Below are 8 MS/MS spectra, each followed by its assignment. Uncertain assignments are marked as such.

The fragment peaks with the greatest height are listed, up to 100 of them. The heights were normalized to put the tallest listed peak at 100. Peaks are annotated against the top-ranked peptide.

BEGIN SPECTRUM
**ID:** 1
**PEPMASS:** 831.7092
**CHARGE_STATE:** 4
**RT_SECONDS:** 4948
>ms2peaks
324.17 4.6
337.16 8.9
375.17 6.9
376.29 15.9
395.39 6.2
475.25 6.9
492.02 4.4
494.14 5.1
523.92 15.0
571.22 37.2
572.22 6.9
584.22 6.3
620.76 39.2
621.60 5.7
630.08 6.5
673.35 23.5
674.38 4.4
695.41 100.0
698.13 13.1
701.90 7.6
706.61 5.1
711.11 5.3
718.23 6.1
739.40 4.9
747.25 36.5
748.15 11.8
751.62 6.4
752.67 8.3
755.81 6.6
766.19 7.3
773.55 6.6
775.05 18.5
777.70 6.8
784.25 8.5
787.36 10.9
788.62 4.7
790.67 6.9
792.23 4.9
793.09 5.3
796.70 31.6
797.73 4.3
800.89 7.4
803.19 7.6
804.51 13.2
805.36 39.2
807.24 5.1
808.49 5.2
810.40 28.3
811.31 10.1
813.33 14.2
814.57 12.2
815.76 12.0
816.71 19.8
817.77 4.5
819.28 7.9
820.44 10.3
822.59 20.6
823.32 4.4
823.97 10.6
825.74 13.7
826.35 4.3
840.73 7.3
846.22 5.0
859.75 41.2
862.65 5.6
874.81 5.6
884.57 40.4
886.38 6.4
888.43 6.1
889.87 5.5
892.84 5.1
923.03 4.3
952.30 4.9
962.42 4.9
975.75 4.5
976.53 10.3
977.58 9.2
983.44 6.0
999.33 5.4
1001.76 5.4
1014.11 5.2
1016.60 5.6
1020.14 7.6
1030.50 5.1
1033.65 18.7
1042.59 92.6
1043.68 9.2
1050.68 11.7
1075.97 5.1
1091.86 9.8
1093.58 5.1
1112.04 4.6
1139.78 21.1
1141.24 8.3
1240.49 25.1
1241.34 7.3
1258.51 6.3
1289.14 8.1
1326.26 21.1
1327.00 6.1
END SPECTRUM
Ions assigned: 695.41 y14^3; 1042.59 y14^2; 859.75 y19^3; 620.76 b10^2 or y12^3; 571.22 b9^2; 747.25 b5; 1240.49 b10 or y18^2; 673.35 y4; 1139.78 b17^2; 1326.26 b20^2; 1033.65 b15^2 or y14-H2O^2; 376.29 y1; 523.92 y7^2; 748.15 b5 iso1; 820.44 y5; 976.53 b14^2; 1091.86 y15^2; 337.16 y4^2; 1289.14 y19^2; 1258.51 y9; 674.38 y4 iso1; 826.35 b6-H2O
ID: [+229.1629]-AFDLAPPEAVPQQK[+229.1629]DPDPEFPTVK[+229.1629]
Match probability: 0.99
Theoretical neutral mass: 3322.8058 Da
Precursor mass error: +0.6 ppm
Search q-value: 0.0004
From protein: Phosphopentomutase (Pgm2, Q7TSV4)
Species: Mus musculus
Precursor neutral mass: 3322.808 Da

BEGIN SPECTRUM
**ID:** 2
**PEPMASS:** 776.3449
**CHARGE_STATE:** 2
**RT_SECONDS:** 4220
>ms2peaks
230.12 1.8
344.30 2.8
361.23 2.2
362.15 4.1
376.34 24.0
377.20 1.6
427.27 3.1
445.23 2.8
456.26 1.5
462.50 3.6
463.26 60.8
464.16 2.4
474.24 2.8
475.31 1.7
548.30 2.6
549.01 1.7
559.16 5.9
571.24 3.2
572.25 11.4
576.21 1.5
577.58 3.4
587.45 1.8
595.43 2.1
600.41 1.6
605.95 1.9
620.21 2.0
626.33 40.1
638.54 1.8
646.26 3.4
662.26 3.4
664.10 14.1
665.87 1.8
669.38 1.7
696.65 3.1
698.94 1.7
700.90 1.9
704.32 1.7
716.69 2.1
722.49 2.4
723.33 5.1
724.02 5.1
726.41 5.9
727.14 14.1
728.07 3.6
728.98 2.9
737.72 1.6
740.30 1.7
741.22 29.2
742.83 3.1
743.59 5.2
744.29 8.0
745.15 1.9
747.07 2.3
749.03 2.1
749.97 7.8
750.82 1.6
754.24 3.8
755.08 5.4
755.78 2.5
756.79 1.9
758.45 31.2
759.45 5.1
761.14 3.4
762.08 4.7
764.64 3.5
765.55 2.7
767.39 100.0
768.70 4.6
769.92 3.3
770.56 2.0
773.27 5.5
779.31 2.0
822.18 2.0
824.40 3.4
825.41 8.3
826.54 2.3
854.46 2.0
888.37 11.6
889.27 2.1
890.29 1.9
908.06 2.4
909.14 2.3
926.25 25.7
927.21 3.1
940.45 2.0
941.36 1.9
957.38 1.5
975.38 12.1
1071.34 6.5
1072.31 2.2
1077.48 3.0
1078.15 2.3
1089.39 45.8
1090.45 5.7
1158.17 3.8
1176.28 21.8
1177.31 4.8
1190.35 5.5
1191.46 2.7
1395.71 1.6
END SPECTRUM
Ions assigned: 767.39 precursor-H2O^2; 463.26 y2; 1089.39 y7; 626.33 y3; 926.25 b8; 376.34 y1; 1176.28 b10; 727.14 y10^2; 664.10 b6; 975.38 y6; 888.37 y5; 559.16 b5-H2O; 1090.45 y7 iso1; 773.27 y4; 1177.31 b10 iso1; 762.08 b7-NH3; 362.15 b3; 761.14 b7-H2O; 927.21 b8 iso1; 464.16 y2 iso1; 889.27 y5 iso1; 377.20 y1 iso1
ID: [+42.0106]-GDM[+15.9949]TNSDFYSK[+229.1629]
Match probability: 0.99
Theoretical neutral mass: 1550.6762 Da
Precursor mass error: -0.6 ppm
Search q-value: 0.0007
From protein: Plasma membrane calcium-transporting ATPase 2 (Atp2b2, Q9R0K7)
Species: Mus musculus
Precursor neutral mass: 1550.675 Da

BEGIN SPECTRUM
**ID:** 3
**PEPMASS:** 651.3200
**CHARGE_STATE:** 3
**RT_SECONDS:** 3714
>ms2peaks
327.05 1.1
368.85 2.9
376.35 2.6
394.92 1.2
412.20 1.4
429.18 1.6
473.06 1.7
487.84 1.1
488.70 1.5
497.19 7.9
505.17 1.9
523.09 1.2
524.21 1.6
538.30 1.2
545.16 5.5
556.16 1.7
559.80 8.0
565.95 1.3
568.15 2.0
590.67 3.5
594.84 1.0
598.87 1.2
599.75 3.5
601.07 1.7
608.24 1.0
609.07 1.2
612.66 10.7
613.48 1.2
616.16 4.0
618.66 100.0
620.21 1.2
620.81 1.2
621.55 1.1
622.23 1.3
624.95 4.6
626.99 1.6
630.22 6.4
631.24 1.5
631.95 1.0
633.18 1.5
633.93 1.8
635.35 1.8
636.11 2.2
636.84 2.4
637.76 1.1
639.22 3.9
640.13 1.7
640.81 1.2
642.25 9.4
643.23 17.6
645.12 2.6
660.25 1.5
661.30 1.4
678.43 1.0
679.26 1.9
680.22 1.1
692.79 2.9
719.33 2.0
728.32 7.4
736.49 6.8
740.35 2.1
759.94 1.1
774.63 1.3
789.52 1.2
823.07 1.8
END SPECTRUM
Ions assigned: 618.66 precursor-H3PO4^3; 643.23 y12^2; 559.80 y11^2 or b9-H3PO4^2; 497.19 y4; 639.22 y6; 599.75 b9-H2O^2; 692.79 b11^2; 740.35 y14^2; 568.15 y5; 640.13 y6 iso1
ID: [+229.1629]-ENPPS[+79.9663]PPTSPAAPQPR
Match probability: 0.60
Next best: [+229.1629]-ENPPSPPTS[+79.9663]PAAPQPR - 0.20; [+229.1629]-ENPPSPPT[+79.9663]SPAAPQPR - 0.20
Positional isomers that this scan does not fully resolve.
From protein: Swi5-dependent recombination DNA repair protein 1 homolog (Sfr1, Q8BP27)
Species: Mus musculus
Precursor neutral mass: 1950.938 Da

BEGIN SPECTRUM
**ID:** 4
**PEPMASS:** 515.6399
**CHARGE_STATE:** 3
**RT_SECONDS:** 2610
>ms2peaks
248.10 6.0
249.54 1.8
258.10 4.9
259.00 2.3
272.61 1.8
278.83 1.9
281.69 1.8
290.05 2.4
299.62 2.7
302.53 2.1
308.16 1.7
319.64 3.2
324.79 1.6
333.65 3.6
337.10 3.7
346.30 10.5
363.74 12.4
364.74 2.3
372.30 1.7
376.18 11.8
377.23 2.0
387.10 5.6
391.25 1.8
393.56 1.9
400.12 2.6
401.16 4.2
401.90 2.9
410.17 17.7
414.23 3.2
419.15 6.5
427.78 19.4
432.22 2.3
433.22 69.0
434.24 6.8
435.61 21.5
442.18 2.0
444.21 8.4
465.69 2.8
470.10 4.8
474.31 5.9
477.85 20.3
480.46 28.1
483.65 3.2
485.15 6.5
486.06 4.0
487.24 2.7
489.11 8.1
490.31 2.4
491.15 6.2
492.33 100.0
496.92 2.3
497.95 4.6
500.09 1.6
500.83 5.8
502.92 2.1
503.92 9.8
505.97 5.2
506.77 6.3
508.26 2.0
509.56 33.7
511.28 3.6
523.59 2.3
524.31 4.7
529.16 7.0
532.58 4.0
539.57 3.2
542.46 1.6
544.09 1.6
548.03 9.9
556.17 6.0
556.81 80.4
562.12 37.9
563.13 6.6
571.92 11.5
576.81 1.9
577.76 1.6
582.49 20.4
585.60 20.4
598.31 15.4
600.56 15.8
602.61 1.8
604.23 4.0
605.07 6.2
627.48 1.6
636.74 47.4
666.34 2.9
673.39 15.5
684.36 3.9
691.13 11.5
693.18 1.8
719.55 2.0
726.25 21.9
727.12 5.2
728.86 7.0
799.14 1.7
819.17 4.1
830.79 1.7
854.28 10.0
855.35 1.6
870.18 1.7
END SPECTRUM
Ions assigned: 492.33 b7^2; 556.81 b8^2; 433.22 y2; 562.12 y3; 509.56 precursor-H2O^3; 726.25 b5; 585.60 b9^2; 427.78 b6^2; 410.17 y5^2; 598.31 b4; 363.74 b5^2; 376.18 y1; 691.13 y4; 346.30 y4^2; 854.28 b6; 434.24 y2 iso1; 563.13 y3 iso1; 485.15 b3; 727.12 b5 iso1; 819.17 y5; 414.23 b2; 377.23 y1 iso1; 855.35 b6 iso1
ID: [+229.1629]-ALALQQEEGK[+229.1629]
Match probability: 0.99
Theoretical neutral mass: 1543.8976 Da
Precursor mass error: +0.2 ppm
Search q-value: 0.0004
From protein: Mitochondrial chaperone BCS1 (Bcs1l, Q9CZP5)
Species: Mus musculus
Precursor neutral mass: 1543.898 Da

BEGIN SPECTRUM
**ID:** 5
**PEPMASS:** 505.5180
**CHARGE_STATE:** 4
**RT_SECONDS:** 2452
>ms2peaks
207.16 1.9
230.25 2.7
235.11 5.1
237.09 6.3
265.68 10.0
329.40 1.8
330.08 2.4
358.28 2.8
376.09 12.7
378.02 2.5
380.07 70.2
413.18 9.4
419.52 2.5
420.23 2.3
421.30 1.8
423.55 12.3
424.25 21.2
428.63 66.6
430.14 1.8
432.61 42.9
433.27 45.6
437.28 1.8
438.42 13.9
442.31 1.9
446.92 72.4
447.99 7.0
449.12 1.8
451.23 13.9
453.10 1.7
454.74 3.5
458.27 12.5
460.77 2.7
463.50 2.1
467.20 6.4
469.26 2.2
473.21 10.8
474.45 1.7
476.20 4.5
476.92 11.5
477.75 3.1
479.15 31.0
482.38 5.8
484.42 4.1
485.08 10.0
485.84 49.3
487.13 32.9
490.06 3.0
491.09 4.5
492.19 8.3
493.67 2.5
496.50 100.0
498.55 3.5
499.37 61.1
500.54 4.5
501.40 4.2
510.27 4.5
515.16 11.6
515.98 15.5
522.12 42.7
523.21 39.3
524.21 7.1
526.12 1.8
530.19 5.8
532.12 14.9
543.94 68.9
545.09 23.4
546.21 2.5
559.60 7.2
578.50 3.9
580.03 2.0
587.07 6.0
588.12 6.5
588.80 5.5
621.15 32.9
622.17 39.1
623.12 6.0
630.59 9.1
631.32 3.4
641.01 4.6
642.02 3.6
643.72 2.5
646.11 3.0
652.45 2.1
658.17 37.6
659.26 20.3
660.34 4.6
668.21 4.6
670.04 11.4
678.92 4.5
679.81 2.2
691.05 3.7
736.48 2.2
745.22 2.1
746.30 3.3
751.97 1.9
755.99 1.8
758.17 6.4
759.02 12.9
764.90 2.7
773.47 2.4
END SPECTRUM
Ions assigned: 543.94 y10^2; 658.17 y4; 659.26 y4 iso1; 451.23 y7^2; 759.02 y15^2 or b6; 376.09 y1; 515.16 y9^2 or b10-H2O^2; 473.21 y2; 485.08 b3-NH3; 265.68 y3^2; 630.59 y12^2; 530.19 y3; 646.11 b5
ID: [+229.1629]-SQGSGLSSGGAGEGQGPK[+229.1629]
Match probability: 0.99
Theoretical neutral mass: 2018.0434 Da
Precursor mass error: -0.3 ppm
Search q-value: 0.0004
From protein: Bifunctional glutamate/proline--tRNA ligase (Eprs1, Q8CGC7)
Species: Mus musculus
Precursor neutral mass: 2018.043 Da

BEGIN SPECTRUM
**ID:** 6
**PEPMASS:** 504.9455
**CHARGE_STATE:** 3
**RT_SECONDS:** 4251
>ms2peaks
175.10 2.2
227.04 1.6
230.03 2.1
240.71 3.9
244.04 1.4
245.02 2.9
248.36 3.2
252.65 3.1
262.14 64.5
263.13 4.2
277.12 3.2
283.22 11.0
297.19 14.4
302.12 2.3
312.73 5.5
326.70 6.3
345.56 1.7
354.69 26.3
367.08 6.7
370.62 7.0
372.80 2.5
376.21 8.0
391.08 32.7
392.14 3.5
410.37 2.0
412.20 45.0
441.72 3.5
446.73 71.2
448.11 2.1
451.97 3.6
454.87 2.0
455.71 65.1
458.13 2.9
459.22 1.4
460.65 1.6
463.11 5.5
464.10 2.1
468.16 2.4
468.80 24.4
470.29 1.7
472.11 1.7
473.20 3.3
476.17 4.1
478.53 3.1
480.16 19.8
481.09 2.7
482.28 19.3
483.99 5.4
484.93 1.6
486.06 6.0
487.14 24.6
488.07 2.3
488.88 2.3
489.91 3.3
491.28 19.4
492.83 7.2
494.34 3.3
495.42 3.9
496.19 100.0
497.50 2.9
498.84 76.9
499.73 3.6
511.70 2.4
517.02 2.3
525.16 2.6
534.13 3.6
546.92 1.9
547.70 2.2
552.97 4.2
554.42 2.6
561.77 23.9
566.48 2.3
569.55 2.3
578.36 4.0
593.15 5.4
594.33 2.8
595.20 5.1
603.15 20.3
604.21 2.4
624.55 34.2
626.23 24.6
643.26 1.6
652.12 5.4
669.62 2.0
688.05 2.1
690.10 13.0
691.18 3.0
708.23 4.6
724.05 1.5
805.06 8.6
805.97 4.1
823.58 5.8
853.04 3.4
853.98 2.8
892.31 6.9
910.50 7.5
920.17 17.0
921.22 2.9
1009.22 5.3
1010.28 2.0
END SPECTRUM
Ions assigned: 496.19 b7-H2O^2; 498.84 precursor-H2O^3; 446.73 b6-H2O^2; 455.71 b6^2; 262.14 y2; 412.20 b5^2; 391.08 y3; 354.69 b4^2; 487.14 y4-NH3; 626.23 b9^2; 561.77 b8^2; 603.15 y5; 480.16 b2; 920.17 y8; 297.19 b3^2; 690.10 y6; 805.06 y7; 367.08 b1; 593.15 b3; 708.23 b4; 805.97 y7 iso1; 392.14 y3 iso1; 691.18 y6 iso1; 921.22 y8 iso1; 594.33 b3 iso1; 481.09 b2 iso1; 604.21 y5 iso1; 488.07 y4-NH3 iso1; 175.10 y1
ID: [+229.1629]-HLLDDSVLESR
Match probability: 0.99
Theoretical neutral mass: 1511.8147 Da
Precursor mass error: +0.0 ppm
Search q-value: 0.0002
From protein: Ras-specific guanine nucleotide-releasing factor RalGPS1 (Ralgps1, A2AR50)
Species: Mus musculus
Precursor neutral mass: 1511.815 Da

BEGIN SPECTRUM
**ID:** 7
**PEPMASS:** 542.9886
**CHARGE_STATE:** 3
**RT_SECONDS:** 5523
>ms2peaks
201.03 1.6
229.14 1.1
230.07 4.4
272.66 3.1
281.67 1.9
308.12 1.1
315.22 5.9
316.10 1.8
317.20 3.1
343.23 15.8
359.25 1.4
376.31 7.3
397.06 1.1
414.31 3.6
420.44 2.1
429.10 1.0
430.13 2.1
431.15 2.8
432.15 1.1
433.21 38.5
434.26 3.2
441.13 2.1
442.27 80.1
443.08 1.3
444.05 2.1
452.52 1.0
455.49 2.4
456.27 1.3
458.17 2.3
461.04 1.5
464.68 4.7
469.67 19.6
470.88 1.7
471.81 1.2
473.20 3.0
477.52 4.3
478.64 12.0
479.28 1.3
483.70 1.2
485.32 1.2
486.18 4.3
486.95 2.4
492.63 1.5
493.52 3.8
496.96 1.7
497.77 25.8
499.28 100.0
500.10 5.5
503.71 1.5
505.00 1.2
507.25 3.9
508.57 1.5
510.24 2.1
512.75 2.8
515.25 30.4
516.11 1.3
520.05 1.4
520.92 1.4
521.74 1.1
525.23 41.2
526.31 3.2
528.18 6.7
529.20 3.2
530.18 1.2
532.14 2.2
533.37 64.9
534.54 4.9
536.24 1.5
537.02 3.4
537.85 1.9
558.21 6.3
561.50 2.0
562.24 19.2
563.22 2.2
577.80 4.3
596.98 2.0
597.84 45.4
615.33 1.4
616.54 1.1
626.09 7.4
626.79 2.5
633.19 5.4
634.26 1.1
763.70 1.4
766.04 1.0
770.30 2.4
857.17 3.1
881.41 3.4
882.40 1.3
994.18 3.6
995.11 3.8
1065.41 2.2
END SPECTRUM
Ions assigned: 533.37 b7^2; 597.84 b8^2; 433.21 y2; 497.77 b6^2; 562.24 y3; 343.23 b1; 376.31 y1; 315.22 a1; 881.41 b5; 434.26 y2 iso1; 431.15 y6^2; 512.75 y7^2; 563.22 y3 iso1; 441.13 b5^2; 882.40 b5 iso1
ID: [+229.1629]-LFLYDIAEGK[+229.1629]
Match probability: 0.90
Theoretical neutral mass: 1625.9434 Da
Precursor mass error: +0.3 ppm
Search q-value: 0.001
From protein: Serine/threonine-protein kinase MRCK alpha (Cdc42bpa, Q3UU96)
Species: Mus musculus
Precursor neutral mass: 1625.944 Da

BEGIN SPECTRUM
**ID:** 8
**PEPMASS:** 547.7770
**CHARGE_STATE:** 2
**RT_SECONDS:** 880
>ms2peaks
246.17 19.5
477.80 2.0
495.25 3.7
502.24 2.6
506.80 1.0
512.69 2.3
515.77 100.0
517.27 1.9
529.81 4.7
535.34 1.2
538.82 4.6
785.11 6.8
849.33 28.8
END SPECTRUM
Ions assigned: 849.33 b6; 246.17 y2; 538.82 precursor-H2O^2; 517.27 b3-H2O; 535.34 b3
ID: [+229.1629]-M[+15.9949]ASAQDAR
Match probability: 0.90
Theoretical neutral mass: 1093.5389 Da
Precursor mass error: +0.5 ppm
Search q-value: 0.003
Precursor neutral mass: 1093.539 Da

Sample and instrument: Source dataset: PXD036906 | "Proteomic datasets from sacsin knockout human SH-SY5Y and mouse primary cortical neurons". The sample was obtained from Mus musculus. The study asks how loss of sacsin, the protein mutated in the inherited cerebellar ataxia ARSACS, causes cellular deficits. Sacsin knockout and wild type human SH-SY5Y cells and mouse primary cortical neurons were profiled by proteome, phosphoproteome, kinome and surfaceome analyses. The single run here is a TMT-multiplexed primary neuron proteome search result that combines both genotypes. Protease for the digest: trypsin. Fragment ions were generated by CID. The fragment scans are low resolution (about ±0.5 m/z).